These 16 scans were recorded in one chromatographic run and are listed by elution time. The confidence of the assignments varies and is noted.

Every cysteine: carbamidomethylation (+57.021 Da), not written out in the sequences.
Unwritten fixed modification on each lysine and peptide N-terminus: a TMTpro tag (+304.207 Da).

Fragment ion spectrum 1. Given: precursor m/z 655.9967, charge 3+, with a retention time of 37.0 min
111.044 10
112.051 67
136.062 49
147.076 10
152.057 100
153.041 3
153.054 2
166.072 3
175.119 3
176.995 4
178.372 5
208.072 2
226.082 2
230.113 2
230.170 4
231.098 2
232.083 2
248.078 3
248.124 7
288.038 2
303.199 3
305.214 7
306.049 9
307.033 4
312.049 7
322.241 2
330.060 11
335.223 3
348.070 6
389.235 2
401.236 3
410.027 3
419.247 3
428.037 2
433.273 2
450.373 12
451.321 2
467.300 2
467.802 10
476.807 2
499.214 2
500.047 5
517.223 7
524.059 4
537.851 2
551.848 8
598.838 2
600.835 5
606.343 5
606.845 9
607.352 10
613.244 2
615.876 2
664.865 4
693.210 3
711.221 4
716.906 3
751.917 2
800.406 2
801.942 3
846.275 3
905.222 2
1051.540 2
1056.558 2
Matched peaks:
147.076: y1
230.113: y2-18
231.098: y2-17
248.124: y2
305.214: tag ion
433.273: b1
467.802: b3-98^2+
551.848: b5-98^2+
600.835: b5^2+
615.876: b6-98^2+
664.865: b6^2+
716.906: b8-98^2+
800.406: b9-18^2+
Assignment: QKS(+79.97)PAQSDSTTQ
Estimated probability: 90%
Molecular formula: C66[13C]14H135N18[15N]4O32P; Theoretical neutral mass: 1964.9701 Da; Taxon: Mus musculus

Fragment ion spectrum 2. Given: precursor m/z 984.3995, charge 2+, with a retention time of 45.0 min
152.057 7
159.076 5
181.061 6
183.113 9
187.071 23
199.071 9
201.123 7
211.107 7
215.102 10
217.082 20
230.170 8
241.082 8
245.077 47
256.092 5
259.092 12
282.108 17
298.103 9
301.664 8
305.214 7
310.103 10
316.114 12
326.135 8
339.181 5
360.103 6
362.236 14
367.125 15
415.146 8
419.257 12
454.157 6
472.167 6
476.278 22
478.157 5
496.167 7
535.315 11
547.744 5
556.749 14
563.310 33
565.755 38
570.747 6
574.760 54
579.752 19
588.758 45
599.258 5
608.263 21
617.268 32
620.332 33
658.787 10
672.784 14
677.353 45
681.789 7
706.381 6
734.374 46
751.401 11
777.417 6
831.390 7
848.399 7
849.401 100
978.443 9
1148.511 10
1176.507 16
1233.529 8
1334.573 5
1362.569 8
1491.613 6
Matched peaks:
159.076: int EG-28
181.061: int ES(-18.01)-18
187.071: int EG
199.071: int ES(-18.01)
215.102: int VD
241.082: int EE-18
245.077: y2-18
256.092: int S(-18.01)EG
259.092: int EE
298.103: int EGE-18
305.214: tag ion
316.114: int EGE
360.103: y3-18
362.236: b1
419.257: b2
476.278: b3
535.315: a4
563.310: b4
620.332: b5
677.353: b6
706.381: a7
734.374: b7
831.390: b8-18
849.401: b8
978.443: b9
1148.511: a11
1176.507: b11
1233.529: b12
1334.573: a13
1362.569: b13
1491.613: b14
Assignment: GGGSGGGDES(-18.01)EGEEVDED
Estimated probability: 80%
Other contenders: GGGSGGGDESE(-18.01)GEEVDED - 10%
Taxon: Mus musculus

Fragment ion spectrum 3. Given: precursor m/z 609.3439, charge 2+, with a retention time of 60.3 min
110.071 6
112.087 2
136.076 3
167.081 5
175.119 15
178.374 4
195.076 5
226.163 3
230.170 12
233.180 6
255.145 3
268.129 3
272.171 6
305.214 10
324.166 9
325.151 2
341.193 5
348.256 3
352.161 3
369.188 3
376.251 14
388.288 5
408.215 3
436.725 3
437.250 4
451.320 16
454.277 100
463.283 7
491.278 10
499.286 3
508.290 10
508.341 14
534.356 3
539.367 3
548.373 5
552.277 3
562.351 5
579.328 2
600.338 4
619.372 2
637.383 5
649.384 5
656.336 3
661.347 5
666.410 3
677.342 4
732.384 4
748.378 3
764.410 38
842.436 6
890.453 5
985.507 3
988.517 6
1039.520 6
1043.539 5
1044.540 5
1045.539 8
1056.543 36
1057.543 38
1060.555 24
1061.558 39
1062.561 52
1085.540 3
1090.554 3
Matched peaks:
112.087: imm. R-17
175.119: y1
255.145: y2-17
272.171: y2
305.214: tag ion
324.166: y3-17
341.193: y3
348.256: a1
376.251: b1
437.250: y4-17
454.277: y4
463.283: b2
534.356: a3
552.277: y5-17
562.351: b3
600.338: parent-18^2+
649.384: b4
656.336: y6
764.410: b5
842.436: y8
Assignment: ASVSDLS(-18.01)PR
Estimated probability: 90%
Molecular formula: C46[13C]7H89N13[15N]2O17; Theoretical neutral mass: 1216.6736 Da; Taxon: Mus musculus

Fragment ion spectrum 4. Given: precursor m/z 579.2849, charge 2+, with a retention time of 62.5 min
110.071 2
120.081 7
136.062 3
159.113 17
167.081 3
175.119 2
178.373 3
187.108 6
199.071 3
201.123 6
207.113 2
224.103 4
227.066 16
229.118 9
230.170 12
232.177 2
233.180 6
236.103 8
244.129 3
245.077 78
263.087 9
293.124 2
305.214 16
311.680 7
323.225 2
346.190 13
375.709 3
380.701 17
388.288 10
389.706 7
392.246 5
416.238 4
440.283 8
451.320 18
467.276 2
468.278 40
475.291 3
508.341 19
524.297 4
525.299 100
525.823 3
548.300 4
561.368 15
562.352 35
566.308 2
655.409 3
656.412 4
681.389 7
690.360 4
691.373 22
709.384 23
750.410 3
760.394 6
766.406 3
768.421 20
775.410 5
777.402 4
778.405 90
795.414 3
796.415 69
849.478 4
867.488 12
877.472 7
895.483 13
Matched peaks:
159.113: int SV-28
187.108: int SV
201.123: int VE-28
229.118: int VE
245.077: y2-18
263.087: y2
305.214: tag ion
440.283: a1
468.278: b1
525.299: b2
681.389: a4
691.373: b4-18
709.384: b4
768.421: a5
778.405: b5-18
796.415: b5
867.488: a6
877.472: b6-18
895.483: b6
Assignment: YGPSSVED
Estimated probability: 98%
Molecular formula: C44[13C]7H77N9[15N]2O19; Theoretical neutral mass: 1156.5573 Da

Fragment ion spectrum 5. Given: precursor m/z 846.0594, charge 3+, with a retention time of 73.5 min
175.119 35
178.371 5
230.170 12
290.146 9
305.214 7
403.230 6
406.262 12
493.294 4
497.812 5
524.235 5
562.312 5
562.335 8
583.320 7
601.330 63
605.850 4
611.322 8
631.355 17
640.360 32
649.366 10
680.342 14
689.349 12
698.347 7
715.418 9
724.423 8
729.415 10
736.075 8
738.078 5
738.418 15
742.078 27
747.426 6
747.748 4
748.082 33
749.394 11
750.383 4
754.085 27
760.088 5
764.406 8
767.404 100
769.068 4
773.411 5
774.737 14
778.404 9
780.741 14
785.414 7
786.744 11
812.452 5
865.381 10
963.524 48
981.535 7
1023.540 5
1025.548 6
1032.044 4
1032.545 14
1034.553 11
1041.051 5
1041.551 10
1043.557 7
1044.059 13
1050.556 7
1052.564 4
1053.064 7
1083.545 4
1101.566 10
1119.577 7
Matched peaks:
175.119: y1
290.146: y2
305.214: tag ion
403.230: y3
406.262: b1
493.294: b2
497.812: b4-98^2+
562.312: b3-98
562.335: b5-98^2+
583.320: y5-18
601.330: y5
605.850: b6-98^2+
611.322: b5^2+
689.349: b7-98^2+
767.404: y7-98
865.381: y7
963.524: y9-98
Assignment: TSS(+79.97)KESS(+79.97)PVPS(+79.97)PTLDR
Estimated probability: 70%
Other contenders: TSS(+79.97)KES(+79.97)SPVPS(+79.97)PTLDR - 20%; TS(+79.97)SKESS(+79.97)PVPS(+79.97)PTLDR - 5%
Taxon: Mus musculus

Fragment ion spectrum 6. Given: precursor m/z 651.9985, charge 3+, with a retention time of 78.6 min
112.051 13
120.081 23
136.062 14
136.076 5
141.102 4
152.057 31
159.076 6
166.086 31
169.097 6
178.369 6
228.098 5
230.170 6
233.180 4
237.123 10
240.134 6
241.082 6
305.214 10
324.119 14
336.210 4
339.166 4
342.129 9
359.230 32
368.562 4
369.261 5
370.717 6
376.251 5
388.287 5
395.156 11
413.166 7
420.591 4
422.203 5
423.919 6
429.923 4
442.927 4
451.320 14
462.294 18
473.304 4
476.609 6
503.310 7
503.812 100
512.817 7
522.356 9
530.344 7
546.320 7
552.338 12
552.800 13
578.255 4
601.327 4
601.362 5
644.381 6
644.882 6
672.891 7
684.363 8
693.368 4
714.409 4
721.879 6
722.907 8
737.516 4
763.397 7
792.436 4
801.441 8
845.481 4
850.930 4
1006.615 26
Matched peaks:
120.081: imm. F
159.076: int GT
166.086: y1
237.123: y2
305.214: tag ion
339.166: int PPSG
369.261: b1^2+
462.294: b3^2+
503.812: b4-98^2+
552.338: b5-98^2+
552.800: b4^2+
601.327: b5^2+
644.381: b7-98^2+
644.882: b7-98^2+ isotope
672.891: b8-98^2+
684.363: b7-18^2+
693.368: b7^2+
721.879: b8^2+
737.516: b1
763.397: b9-18^2+
1006.615: b4-98
Assignment: KGET(+79.97)PPSGTSSAF
Estimated probability: 99%
Molecular formula: C70[13C]14H135N16[15N]4O30P; Theoretical neutral mass: 1952.9742 Da; Taxon: Mus musculus

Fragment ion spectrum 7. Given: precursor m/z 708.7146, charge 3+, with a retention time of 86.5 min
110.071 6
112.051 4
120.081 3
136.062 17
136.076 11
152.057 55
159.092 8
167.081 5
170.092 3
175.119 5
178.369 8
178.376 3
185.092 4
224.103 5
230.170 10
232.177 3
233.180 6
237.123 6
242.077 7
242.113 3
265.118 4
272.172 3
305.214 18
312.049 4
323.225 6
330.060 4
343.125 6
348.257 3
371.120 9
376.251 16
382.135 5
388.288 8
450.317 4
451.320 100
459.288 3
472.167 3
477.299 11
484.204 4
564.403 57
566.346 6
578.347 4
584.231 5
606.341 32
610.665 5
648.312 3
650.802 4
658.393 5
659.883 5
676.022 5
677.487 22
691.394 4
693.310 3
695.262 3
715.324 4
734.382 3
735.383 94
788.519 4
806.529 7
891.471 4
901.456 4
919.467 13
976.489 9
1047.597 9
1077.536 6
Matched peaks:
167.081: int PS-18
185.092: int PS
224.103: int PSG-18
242.077: int GS(-18.01)D
242.113: int PSG
305.214: tag ion
343.125: int TGS(-18.01)D
348.257: a1
371.120: int GS(-18.01)DE
376.251: b1
451.320: y1
459.288: b2-18
477.299: b2
564.403: y2
578.347: a3
606.341: b3
677.487: y3
735.383: b4
788.519: y4-18
806.529: y4
891.471: a6
901.456: b6-18
919.467: b6
976.489: b7
1047.597: y7
1077.536: b8
Assignment: ATEEPSGTGS(-18.01)DELIK
Estimated probability: 75%
Other contenders: ATEEPSGTGSD(-18.01)ELIK - 10%
Taxon: Mus musculus

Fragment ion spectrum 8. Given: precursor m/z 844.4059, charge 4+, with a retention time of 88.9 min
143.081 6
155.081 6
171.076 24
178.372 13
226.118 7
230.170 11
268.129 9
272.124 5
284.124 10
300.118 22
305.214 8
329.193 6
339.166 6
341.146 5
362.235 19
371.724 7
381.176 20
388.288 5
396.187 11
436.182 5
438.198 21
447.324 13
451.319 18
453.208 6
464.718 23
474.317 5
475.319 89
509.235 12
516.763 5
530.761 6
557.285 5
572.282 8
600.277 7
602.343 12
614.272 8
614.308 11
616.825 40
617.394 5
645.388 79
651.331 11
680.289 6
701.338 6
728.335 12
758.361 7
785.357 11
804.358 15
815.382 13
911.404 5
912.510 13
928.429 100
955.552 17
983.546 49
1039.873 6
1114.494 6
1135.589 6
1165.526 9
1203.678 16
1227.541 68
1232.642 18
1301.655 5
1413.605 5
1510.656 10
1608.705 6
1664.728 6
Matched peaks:
143.081: int P(+15.99)G-28
155.081: int GP
171.076: int P(+15.99)G
226.118: int PQ
268.129: int P(+15.99)GP
284.124: int PGE
300.118: int GEP(+15.99)
305.214: tag ion
329.193: y3
339.166: int PP(+15.99)GA
362.235: b1
381.176: int P(+15.99)GPP(+15.99)
396.187: int P(+15.99)GPQ
438.198: int P(+15.99)GPP(+15.99)G
447.324: a2
453.208: int P(+15.99)GPQG
464.718: y10^2+
475.319: b2
509.235: int P(+15.99)GPP(+15.99)GA
557.285: y5
600.277: int P(+15.99)GPQGF
614.272: y13^2+
614.308: y6
617.394: a4
645.388: b4
701.338: y7
758.361: y8
804.358: y17^2+
815.382: y9
911.404: y10-17
912.510: b7
928.429: y10
955.552: a8
983.546: b8
1114.494: y12
1227.541: y13
1413.605: y15
1510.656: y16
1664.728: y18
Assignment: GLP(+15.99)GPP(+15.99)GAP(+15.99)GPQGFQGPPGEP(+15.99)GEP(+15.99)GGSGPMGPR
Estimated probability: 70%

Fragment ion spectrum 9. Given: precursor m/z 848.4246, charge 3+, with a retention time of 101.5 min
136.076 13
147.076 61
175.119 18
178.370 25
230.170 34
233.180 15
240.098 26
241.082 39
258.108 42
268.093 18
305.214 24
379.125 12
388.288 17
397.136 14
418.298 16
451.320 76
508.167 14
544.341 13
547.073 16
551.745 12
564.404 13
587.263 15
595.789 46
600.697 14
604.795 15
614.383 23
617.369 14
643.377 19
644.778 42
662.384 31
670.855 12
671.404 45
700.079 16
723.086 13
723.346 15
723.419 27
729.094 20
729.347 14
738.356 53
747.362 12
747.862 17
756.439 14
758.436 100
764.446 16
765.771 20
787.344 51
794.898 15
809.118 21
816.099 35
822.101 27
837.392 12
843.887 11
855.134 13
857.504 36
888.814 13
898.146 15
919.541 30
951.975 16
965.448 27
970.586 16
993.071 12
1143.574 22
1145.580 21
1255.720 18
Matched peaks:
136.076: imm. Y
305.214: tag ion
451.320: y1
551.745: b8^2+
587.263: b9^2+
595.789: b10-98^2+
614.383: y2
617.369: b3-98
644.778: b10^2+
671.404: y3
738.356: b13-98^2+
758.436: y4
787.344: b13^2+
794.898: b14-98^2+
843.887: b14^2+
857.504: y5
965.448: b17^2+
970.586: y6
1255.720: y9
Assignment: RSS(+79.97)GGGSEAN(+0.98)GLDLVSGYK
Estimated probability: 90%
Molecular formula: C92[13C]14H174N25[15N]4O40P; Theoretical neutral mass: 2542.2562 Da; Taxon: Mus musculus

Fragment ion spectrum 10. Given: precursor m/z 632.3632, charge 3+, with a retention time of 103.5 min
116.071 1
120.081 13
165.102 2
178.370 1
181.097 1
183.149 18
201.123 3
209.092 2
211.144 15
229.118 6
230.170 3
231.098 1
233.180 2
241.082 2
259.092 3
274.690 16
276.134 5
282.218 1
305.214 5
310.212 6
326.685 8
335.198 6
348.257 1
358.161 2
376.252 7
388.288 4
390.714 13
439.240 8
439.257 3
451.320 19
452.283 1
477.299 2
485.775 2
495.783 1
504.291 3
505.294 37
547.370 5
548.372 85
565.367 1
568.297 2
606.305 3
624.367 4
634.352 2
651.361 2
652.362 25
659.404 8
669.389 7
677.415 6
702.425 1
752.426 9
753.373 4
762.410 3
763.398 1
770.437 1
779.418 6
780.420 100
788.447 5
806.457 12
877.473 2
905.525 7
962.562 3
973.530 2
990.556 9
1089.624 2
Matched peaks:
120.081: imm. F
183.149: int PL-28
201.123: int VE-28
211.144: int PL
229.118: int VE
231.098: int EE-28
241.082: int EE-18
259.092: int EE
274.690: y2^2+
276.134: int FQ
305.214: tag ion
310.212: int PLV
348.257: a1
358.161: int VEE
376.252: b1
439.257: int PLVE
451.320: y1
477.299: a2
505.294: b2
548.372: y2
568.297: int PLVEE
624.367: a3
634.352: b3-18
652.362: b3
659.404: y3-18
677.415: y3
752.426: a4
762.410: b4-18
763.398: b4-17
780.420: b4
788.447: y4-18
806.457: y4
877.473: b5
905.525: y5
962.562: a6
973.530: b6-17
990.556: b6
1089.624: b7
Assignment: AEFQPLVEEPK
Estimated probability: 99%
Molecular formula: C75[13C]14H141N15[15N]4O25; Theoretical neutral mass: 1894.0697 Da; Taxon: Mus musculus

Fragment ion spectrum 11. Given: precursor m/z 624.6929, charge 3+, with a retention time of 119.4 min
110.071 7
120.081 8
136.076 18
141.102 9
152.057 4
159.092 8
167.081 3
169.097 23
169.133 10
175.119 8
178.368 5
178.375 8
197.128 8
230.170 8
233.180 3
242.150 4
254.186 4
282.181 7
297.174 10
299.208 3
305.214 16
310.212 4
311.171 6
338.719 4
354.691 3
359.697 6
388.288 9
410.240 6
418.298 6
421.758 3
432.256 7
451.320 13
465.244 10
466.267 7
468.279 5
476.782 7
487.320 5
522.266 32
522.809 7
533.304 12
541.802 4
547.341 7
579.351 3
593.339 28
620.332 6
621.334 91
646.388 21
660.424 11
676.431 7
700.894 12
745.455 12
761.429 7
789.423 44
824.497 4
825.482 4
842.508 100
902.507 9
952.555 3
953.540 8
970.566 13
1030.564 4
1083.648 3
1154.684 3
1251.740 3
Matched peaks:
141.102: int PA-28
169.097: int PA
169.133: int VP-28
175.119: y1
197.128: int VP
242.150: int IQ
282.181: int PAI
305.214: tag ion
310.212: int PVL
410.240: int PAIQ
421.758: y8^2+
432.256: y4
465.244: b1
468.279: int PVLTG
476.782: y9-18^2+
522.266: b2
533.304: y5
593.339: a3
621.334: b3
646.388: y6
745.455: y7
761.429: a5
789.423: b5
824.497: y8-18
825.482: y8-17
842.508: y8
902.507: b6
952.555: y9-18
953.540: y9-17
970.566: y9
1030.564: b7
1083.648: y10
1154.684: y11
1251.740: y12
Assignment: CGVPAIQPVLTGLSR
Estimated probability: 99%
Molecular formula: C76[13C]7H143N21[15N]2O23S; Theoretical neutral mass: 1871.0623 Da; Taxon: Mus musculus

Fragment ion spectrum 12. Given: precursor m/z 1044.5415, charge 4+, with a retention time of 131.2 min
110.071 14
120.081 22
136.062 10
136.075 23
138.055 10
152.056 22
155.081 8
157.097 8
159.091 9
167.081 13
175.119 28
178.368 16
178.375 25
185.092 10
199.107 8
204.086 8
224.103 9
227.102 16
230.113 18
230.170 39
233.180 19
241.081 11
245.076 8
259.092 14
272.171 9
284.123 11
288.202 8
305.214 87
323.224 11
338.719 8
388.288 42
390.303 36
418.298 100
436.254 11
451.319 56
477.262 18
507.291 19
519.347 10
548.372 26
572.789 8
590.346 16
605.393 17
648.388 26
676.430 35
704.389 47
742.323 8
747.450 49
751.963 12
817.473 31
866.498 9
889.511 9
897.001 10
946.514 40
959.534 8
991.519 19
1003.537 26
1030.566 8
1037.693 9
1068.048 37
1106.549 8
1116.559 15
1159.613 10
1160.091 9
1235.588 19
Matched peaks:
284.123: int EGP
305.214: tag ion
451.319: y1
477.262: b2
519.347: y4^2+
548.372: y2
590.346: b3
605.393: y3
704.389: b4
751.963: y9-98^2+
817.473: b5
946.514: b6
1003.537: b7
1037.693: y4
Assignment: GDINIEGPSMNIEGPELNVECPEGS(+79.97)LKGPK isolated at M+2
Estimated probability: 75%
Other contenders: GDINIEGPS(+79.97)MNIEGPELNVECPEGSLKGPK isolated at M+2 - 15%
Taxon: Mus musculus

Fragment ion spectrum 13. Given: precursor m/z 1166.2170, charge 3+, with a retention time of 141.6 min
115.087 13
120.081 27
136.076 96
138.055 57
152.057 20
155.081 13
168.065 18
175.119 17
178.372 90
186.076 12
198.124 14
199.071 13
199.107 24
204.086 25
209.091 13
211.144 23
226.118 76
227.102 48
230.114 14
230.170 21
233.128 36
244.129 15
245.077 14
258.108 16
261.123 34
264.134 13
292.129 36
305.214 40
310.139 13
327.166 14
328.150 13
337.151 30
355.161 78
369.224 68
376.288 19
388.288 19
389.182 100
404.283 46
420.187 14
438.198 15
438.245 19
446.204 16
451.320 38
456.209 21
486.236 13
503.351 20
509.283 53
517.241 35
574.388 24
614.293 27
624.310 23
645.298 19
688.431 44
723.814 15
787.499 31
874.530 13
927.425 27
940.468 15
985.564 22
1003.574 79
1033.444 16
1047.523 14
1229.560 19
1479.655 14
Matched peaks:
120.081: imm. F
136.076: imm. Y
175.119: y1
305.214: tag ion
310.139: int PET-18
328.150: int PET
369.224: y3
376.288: a1
404.283: b1
438.245: y4-98
456.209: int PETQ
503.351: b2
509.283: y5-98
574.388: b3
624.310: y6-98
688.431: b4
787.499: b5
874.530: b6
985.564: b7-18
1003.574: b7
1047.523: y9-98
Assignment: VVANVSEPETQYSVLNSNDYFIDAS(+79.97)PPR isolated at M+1
Estimated probability: 90%
Molecular formula: C145[13C]7H233N36[15N]2O54P; Theoretical neutral mass: 3494.6568 Da; Taxon: Mus musculus

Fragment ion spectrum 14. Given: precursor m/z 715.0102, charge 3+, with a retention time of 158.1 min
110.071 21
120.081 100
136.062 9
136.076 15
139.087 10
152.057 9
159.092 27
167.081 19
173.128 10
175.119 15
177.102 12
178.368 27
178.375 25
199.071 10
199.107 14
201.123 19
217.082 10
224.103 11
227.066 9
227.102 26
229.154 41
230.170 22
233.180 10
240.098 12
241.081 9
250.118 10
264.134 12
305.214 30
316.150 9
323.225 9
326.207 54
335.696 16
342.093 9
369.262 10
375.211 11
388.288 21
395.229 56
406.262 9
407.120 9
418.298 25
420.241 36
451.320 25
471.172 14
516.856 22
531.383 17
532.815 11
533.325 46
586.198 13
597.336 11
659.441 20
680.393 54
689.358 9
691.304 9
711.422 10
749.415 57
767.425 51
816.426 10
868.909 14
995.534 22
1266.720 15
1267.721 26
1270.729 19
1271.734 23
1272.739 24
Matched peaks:
120.081: imm. F
229.154: y2
305.214: tag ion
316.150: int SLD
326.207: y3
395.229: y4-98
420.241: b1
533.325: b2
680.393: b3
691.304: y6
749.415: b4-18
767.425: b4
995.534: b6
Assignment: DLFSLDSEGPSPTS(+79.97)PPL
Estimated probability: 85%
Other contenders: DLFSLDSEGPS(+79.97)PTSPPL - 5%
Molecular formula: C86[13C]7H145N18[15N]2O35P; Theoretical neutral mass: 2142.0094 Da; Taxon: Mus musculus

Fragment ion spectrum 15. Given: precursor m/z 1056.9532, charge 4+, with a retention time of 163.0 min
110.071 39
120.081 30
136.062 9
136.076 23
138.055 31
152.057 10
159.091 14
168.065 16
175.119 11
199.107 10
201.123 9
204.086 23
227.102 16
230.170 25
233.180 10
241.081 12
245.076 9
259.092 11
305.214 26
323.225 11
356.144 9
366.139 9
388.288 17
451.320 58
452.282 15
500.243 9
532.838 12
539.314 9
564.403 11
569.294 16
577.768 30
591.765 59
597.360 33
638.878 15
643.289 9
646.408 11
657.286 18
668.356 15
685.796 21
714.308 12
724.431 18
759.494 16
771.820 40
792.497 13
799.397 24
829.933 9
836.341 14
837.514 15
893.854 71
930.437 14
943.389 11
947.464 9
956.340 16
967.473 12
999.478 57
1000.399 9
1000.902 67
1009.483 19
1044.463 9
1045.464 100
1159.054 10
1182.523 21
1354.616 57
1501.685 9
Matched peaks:
110.071: imm. H
120.081: imm. F
159.091: imm. W
175.119: y1
305.214: tag ion
356.144: int PEE
500.243: y8^2+
532.838: b5^2+
569.294: y4
597.360: b6^2+
638.878: b7-98^2+
657.286: int PEEPGF
999.478: y8
1354.616: y11
1501.685: y12
Assignment: GKGNVET(+79.97)S(+79.97)S(+79.97)EDEDDLADLFPEEPGFEHAWR
Estimated probability: 85%
Molecular formula: C162[13C]14H263N40[15N]4O70P3; Theoretical neutral mass: 4223.7937 Da; Taxon: Mus musculus

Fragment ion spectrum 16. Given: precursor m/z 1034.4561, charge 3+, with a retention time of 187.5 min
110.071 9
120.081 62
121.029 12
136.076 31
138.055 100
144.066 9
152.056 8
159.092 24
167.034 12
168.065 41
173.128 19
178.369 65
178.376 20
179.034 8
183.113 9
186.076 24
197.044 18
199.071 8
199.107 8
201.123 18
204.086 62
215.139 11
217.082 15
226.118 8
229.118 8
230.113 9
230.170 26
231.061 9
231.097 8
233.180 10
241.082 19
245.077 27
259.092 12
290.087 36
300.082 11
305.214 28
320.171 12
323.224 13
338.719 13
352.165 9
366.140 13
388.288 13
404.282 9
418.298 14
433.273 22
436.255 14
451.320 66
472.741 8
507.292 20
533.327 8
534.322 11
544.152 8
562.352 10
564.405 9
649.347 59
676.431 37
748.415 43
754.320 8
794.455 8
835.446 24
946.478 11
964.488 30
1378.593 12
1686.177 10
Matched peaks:
120.081: imm. F
305.214: tag ion
352.165: int FGF
433.273: b1
534.322: b2
649.347: b3
748.415: b4
835.446: b5
946.478: b6-18
964.488: b6
1378.593: b10-98
Assignment: QTDVSEDS(+79.97)DDEVDEDEIFGFISLL
Estimated probability: 90%
Molecular formula: C124[13C]7H199N26[15N]2O56P; Theoretical neutral mass: 3100.3498 Da; Taxon: Mus musculus

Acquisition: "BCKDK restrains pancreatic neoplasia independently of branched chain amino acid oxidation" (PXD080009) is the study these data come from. The sample was sourced from Mus musculus. Mouse pancreas tissue from a KRAS G12D PanIN model was analysed to study the role of BCKDK and BCKDH complex loss in pancreatic neoplasia. Phosphopeptides were enriched and quantified with TMT 16-plex labelling. Experimental condition: material: pancreas tissue; extract: phosphopeptide enrichment (Fe-NTA). Enzymatic digestion was performed using trypsin. MS/MS on Orbitrap Fusion Lumos, fragmentation by HCD.